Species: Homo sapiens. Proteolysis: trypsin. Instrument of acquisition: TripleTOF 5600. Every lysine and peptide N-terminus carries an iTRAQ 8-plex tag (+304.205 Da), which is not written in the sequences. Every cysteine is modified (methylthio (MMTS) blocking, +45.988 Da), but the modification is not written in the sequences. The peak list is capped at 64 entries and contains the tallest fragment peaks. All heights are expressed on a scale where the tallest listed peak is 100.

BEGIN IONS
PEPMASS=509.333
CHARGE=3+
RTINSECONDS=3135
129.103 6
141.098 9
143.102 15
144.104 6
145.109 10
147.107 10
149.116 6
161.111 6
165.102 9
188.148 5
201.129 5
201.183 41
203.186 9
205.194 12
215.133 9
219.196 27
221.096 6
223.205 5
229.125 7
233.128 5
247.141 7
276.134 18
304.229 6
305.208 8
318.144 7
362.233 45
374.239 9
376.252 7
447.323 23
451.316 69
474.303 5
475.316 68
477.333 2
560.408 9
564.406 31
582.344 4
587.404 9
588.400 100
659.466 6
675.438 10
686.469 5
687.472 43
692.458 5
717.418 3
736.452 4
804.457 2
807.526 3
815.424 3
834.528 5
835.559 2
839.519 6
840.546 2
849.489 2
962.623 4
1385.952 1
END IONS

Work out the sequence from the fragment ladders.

The precursor's neutral mass is 1524.977 Da, given m/z 509.333 and charge 3+.

y-ion ladder, read starting at the C-terminus, from H2O plus a proton (19.018):
y1 451.316: +432.298 = K(+304.21)
y2 564.406: +113.090 = L/I
y3 692.458: +128.052 = Q
y4 839.519: +147.061 = F
From the end of the y ladder to the whole peptide (MH+): 686.47 = a gap that this step does not resolve

b fragments, read from the N-terminus, starting with one proton (1.007):
b1 362.233: +361.226 = G with the terminal +304.21
b2 475.316: +113.083 = L/I
b3 588.400: +113.084 = L/I
b4 687.472: +99.072 = V
b5 834.528: +147.056 = F
The gap from the last b ion to the whole peptide (MH+, less water) is 673.45, which corresponds to a gap that this step does not resolve

The matched sequence, GILVFQLK, has a theoretical mass of 1524.985 Da. These steps cannot tell L from I.

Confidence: almost certain
Assigned peaks: 247.141 internal-VF, 276.134 internal-FQ, 362.233 b1, 447.323 a2, 451.316 y1, 475.316 b2, 560.408 a3, 564.406 y2, 588.400 b3, 687.472 b4, 692.458 y3, 834.528 b5, 839.519 y4